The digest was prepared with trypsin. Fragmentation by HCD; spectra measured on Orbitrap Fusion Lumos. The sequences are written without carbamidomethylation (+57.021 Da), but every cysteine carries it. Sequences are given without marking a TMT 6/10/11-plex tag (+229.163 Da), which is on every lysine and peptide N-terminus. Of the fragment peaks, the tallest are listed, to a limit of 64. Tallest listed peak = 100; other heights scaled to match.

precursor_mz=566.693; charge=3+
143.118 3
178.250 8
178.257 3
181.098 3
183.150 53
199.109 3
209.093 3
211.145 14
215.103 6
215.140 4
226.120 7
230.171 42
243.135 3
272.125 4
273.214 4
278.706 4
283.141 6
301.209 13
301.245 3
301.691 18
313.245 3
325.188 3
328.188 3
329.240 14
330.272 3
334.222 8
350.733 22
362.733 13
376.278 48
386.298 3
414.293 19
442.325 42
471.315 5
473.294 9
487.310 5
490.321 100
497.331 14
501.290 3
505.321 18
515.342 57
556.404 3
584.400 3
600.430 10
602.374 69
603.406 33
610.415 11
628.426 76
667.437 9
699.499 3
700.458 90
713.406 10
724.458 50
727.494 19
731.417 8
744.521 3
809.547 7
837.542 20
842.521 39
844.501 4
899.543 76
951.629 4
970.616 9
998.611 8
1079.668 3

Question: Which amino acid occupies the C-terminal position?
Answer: Lysine, written K.

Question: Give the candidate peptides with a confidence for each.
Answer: ALTLVDGVPINK 99%

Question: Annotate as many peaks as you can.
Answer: y2 (490.32); y4 (700.46); b4 (628.43); b7 (899.54); b3 (515.34); PI-CO internal (183.15); y1 (376.28); intact tag (230.17); b6 (842.52); y3 (603.41); y4^2 (350.73); b5 (727.49); b2 (414.29); PI internal (211.15); b3-H2O (497.33); b1 (301.21); b4-H2O (610.42); a4 (600.43); y2-NH3 (473.29); a8 (970.62); b8 (998.61); VD internal (215.10); VDG internal (272.13); a1 (273.21); LT internal (215.14); PIN internal (325.19); a5 (699.50); LVD internal (328.19); a2 (386.30)

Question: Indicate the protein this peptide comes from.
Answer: Branched-chain-amino-acid aminotransferase (ilvE, B8FU94), residues 281 to 292.

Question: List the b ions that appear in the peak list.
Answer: b1, b2, b3, b4, b5, b6, b7 and b8.

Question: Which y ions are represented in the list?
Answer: y1, y2, y3 and y4.